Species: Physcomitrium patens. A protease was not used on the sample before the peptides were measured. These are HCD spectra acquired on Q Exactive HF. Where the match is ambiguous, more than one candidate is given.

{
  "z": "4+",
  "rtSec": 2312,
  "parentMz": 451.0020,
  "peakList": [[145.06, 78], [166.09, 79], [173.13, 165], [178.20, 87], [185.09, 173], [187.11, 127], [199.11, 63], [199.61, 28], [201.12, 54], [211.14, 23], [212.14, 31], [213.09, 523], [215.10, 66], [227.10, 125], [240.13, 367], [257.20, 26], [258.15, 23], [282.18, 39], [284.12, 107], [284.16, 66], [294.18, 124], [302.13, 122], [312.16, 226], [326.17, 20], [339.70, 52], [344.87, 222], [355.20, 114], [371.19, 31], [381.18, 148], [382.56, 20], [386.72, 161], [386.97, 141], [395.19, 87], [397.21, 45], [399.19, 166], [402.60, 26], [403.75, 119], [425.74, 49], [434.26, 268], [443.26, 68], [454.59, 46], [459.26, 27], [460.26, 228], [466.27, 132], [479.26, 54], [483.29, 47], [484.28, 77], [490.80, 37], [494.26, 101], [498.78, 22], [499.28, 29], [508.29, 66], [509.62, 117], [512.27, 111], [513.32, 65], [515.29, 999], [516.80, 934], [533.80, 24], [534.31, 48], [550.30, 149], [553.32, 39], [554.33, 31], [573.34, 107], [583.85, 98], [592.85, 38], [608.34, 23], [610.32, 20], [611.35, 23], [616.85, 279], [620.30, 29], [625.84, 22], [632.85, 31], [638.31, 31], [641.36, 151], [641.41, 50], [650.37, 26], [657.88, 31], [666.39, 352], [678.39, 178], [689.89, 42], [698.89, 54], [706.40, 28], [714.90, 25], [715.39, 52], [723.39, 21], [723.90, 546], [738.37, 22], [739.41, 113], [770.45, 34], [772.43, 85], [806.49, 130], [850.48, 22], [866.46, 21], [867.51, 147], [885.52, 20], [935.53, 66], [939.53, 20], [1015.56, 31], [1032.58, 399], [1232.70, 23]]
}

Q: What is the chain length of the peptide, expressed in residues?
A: Number of residues: 17.

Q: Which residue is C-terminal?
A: Phenylalanine, F.

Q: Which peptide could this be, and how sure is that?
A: GSLPDVSLPEKKAGQKF
Probability correct: 99%

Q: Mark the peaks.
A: 166.09 y1, 294.18 y2, 479.26 y4, 240.13 y4++, 550.30 y5, 678.39 y6, 339.70 y6++, 806.49 y7, 403.75 y7++, 935.53 y8, 1032.58 y9, 516.80 y9++, 344.87 y9+++, 573.34 y10++, 382.56 y10+++, 1232.70 y11, 616.85 y11++, 666.39 y12++, 723.90 y13++, 772.43 y14++, 515.29 y14+++, 386.72 y14++++, 145.06 b2, 258.15 b3, 355.20 b4, 866.46 b9, 459.26 y8-H2O++, 1015.56 y9-NH3, 508.29 y9-NH3++, 608.34 y11-NH3++, 657.88 y12-NH3++, 714.90 y13-H2O++, 715.39 y13-NH3++, 638.31 b7-H2O, 173.13 internal-SL-CO, 185.09 internal-PD-CO, 187.11 internal-VS, 199.11 internal-PE-CO, 201.12 internal-SL, 211.14 internal-LP, 213.09 internal-PD, 215.10 internal-DV, 227.10 internal-PE, 257.20 internal-KK, 284.12 internal-DVS-H2O, 302.13 internal-DVS, 312.16 internal-PDV, 326.17 internal-LPD, 399.19 internal-PDVS, 483.29 internal-PEKK, 512.27 internal-PDVSL, 554.33 internal-PEKKA, 611.35 internal-PEKKAG, 386.97 y14++++ 13C